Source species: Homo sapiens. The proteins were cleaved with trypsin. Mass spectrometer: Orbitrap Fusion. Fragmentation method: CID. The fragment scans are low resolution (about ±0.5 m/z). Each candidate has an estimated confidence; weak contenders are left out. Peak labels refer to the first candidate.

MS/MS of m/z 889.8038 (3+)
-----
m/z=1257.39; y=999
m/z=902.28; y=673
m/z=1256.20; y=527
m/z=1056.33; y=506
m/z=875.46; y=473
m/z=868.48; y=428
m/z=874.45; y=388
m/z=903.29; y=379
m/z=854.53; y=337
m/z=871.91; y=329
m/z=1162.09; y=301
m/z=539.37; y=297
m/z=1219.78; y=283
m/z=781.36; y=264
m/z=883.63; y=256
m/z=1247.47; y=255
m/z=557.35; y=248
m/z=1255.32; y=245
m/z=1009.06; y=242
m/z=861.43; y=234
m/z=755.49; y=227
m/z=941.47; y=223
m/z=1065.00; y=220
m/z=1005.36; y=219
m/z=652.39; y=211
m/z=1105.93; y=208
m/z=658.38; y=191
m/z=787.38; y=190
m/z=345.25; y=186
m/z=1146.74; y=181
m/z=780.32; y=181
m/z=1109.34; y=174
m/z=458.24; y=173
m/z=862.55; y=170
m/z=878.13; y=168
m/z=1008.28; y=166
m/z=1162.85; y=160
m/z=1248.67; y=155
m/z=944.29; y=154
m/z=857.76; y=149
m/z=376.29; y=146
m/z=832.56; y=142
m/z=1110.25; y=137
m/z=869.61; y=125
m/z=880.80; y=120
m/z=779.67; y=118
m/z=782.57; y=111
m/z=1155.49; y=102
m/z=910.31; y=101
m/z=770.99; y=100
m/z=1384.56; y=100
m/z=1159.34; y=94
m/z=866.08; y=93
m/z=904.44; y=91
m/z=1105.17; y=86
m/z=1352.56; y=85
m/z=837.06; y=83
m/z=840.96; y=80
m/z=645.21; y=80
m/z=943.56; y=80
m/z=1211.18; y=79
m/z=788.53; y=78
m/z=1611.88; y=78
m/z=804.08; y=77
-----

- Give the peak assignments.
  376.29 -> y1+ +K(tmt); 539.37 -> y2+ +Y; 652.39 -> y3+ +I; 781.36 -> y4+ +E; 910.31 -> y5+ +E; 1109.34 -> y7+ +AQ; 1352.56 -> y9+ +NE; 883.63 -> y13++; 941.47 -> y14++ +D; 1005.36 -> y15++ +E; 1056.33 -> y16++ +T; 1105.93 -> y17++ +V; 1162.09 -> y18++ +L; 345.25 -> b1+ +(tmt)-D; 458.24 -> b2+ +L; 557.35 -> b3+ +V; 787.38 -> b5+ +TE; 902.28 -> b6+ +D; 780.32 -> b12++; 944.29 -> b15++ +AQE; 1008.28 -> b16++ +E; 1065.00 -> b17++ +I; 1146.74 -> b18++ +Y; 770.99 -> b12-H2O++; 1611.88 -> b13-H2O+; 658.38 -> b4+ or b10++; 874.45 -> y13-H2O++ or a6+; 788.53 -> b5+ isotope; 903.29 -> b6+ isotope; 1110.25 -> y7+ isotope

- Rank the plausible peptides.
  (tmt)-DLVTEDTGVRNEAQEEIYK(tmt)
Probability: 99%

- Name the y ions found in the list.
  y1, y2, y3, y4, y5, y7, y9, y13, y14, y15, y16, y17 and y18.

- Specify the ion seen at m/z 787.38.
  Identity of m/z 787.38: b5+ - the first 5 residues (DLVTE), charge 1+.